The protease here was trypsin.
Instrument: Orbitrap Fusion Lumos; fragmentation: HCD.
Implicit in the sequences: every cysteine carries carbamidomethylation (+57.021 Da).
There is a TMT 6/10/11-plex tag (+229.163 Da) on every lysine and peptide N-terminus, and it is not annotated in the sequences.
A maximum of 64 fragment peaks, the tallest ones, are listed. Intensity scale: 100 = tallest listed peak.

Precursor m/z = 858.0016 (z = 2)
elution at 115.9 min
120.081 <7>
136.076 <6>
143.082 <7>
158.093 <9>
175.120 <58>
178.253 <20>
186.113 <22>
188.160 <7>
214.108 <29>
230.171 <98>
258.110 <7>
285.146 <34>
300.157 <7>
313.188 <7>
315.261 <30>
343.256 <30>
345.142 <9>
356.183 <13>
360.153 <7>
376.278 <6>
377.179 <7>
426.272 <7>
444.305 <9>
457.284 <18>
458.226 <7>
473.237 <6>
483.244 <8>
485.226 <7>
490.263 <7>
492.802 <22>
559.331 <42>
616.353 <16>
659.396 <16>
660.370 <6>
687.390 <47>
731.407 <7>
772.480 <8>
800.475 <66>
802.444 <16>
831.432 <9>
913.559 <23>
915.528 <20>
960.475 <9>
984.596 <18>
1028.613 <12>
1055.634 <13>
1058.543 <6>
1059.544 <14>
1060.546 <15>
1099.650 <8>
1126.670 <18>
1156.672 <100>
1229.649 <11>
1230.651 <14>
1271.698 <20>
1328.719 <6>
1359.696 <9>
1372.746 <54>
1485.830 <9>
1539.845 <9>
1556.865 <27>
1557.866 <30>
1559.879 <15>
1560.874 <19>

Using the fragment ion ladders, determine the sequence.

Precursor neutral mass is 1713.989 Da (m/z 858.0016, charge state 2+).

y-ion ladder, read starting at the C-terminus, from H2O plus a proton (19.018):
y1 175.120: +156.102 = R
y3 377.179: +202.059 = possibly A + M, or D + S (order not shown)
y4 490.263: +113.084 = L/I
y6 660.370: +170.107 = possibly A + V, or G + L/I (order not shown)
y7 731.407: +71.037 = A
y8 802.444: +71.037 = A
y9 915.528: +113.084 = L/I
y10 1028.613: +113.085 = L/I
y11 1099.650: +71.037 = A
y12 1156.672: +57.022 = G
y13 1271.698: +115.026 = D
y14 1372.746: +101.048 = T
Gap between the last y ion and the whole peptide (MH+): 342.25 = L/I with the terminal +229.16

Reading the b ions from the N-terminus, with a proton (1.007) as the start:
b1 343.256: +342.249 = L/I with the terminal +229.16
b2 444.305: +101.049 = T
b3 559.331: +115.026 = D
b4 616.353: +57.022 = G
b5 687.390: +71.037 = A
b6 800.475: +113.085 = L/I
b7 913.559: +113.084 = L/I
b8 984.596: +71.037 = A
b9 1055.634: +71.038 = A
b10 1126.670: +71.036 = A

Between the cleavages of b 1126.670 and y 490.263, by the precursor mass: 99.07 = V

Combined: LTDGALLAAAVL(202.059 Da)R. These steps give only the mass of each gap. Each L may be isoleucine.

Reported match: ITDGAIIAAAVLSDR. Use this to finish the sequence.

SD weighs 202.059, for the gap of 202.059.
Its calculated mass is 1713.983 Da, and the precursor gives 1713.989.

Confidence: 0.99
Identified fragments: y12 at 1156.672, whole tag at 230.171, b6 at 800.475, y1 at 175.120, y14 at 1372.746, b5 at 687.390, b3 at 559.331, a1 at 315.261, b1 at 343.256, b7 at 913.559, y9 at 915.528, y13 at 1271.698, b8 at 984.596, b10 at 1126.670, a5 at 659.396, y8 at 802.444, b4 at 616.353, b9 at 1055.634, y10 at 1028.613, y1-NH3 at 158.093, internal-TDGA at 345.142, b2 at 444.305, y11 at 1099.650, a6 at 772.480, y3-NH3 at 360.153, y7 at 731.407, y4 at 490.263, y3 at 377.179, internal-AAAV at 313.188, internal-AA at 143.082, y4-NH3 at 473.237, y6 at 660.370